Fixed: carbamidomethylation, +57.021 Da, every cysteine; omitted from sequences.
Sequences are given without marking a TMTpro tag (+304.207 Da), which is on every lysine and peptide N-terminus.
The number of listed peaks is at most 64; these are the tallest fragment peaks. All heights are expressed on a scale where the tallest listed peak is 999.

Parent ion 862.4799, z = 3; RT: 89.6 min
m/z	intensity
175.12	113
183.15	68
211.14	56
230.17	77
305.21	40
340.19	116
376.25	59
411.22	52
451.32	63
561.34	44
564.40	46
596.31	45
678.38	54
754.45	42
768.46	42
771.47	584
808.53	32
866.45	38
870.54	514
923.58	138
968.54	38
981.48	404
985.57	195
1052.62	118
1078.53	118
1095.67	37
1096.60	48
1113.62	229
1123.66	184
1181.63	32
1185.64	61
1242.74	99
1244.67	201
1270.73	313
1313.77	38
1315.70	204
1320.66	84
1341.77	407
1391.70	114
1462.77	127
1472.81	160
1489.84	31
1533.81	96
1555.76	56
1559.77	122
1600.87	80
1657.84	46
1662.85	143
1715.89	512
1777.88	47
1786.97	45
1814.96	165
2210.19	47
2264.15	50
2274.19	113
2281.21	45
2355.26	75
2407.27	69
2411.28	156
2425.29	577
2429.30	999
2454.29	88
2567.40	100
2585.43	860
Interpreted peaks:
m/z 175.12: y1 +R
m/z 561.34: y5
m/z 771.47: y7 +PL
m/z 870.54: y8 +V
m/z 985.57: y9 +D
m/z 1113.62: y10 +Q
m/z 1244.67: y11 +M
m/z 1315.70: y12 +A
m/z 1462.77: y13 +F
m/z 1533.81: y14 +A
m/z 1662.85: y15 +E
m/z 1777.88: y16 +D
m/z 2210.19: y17 +K
m/z 376.25: b1 +A
m/z 923.58: b3 +KD
m/z 1052.62: b4 +E
m/z 1123.66: b5 +A
m/z 1270.73: b6 +F
m/z 1341.77: b7 +A
m/z 1472.81: b8 +M
m/z 1600.87: b9 +Q
m/z 1715.89: b10 +D
m/z 1814.96: b11 +V
m/z 754.45: y7-NH3
m/z 968.54: y9-NH3
m/z 1096.60: y10-NH3
m/z 1095.67: a5
m/z 1242.74: a6
m/z 1313.77: a7
m/z 1786.97: a11
m/z 2585.43: precursor
m/z 183.15: internal-PL-CO
m/z 211.14: internal-PL
m/z 305.21: cleaved tag
Top candidate: AKDEAFAMQDVPLSSIVR, 99%
Modified residues: only the fixed ones
Molecular formula: C102[13C]14H191N25[15N]4O34S
Calculated mass: 2584.4180 Da
Precursor error: -0.1 ppm
Explained intensity: 61%
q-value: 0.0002
Species: Rattus norvegicus
Precursor neutral mass: 2584.418 Da
Stretches of unproven order: P12-L13, S14-V17

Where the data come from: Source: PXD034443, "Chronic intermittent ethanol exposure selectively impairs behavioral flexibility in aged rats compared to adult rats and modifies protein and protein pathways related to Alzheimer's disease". This sample is of Rattus norvegicus origin. For digestion, trypsin was used. MS instrument: Q Exactive HF.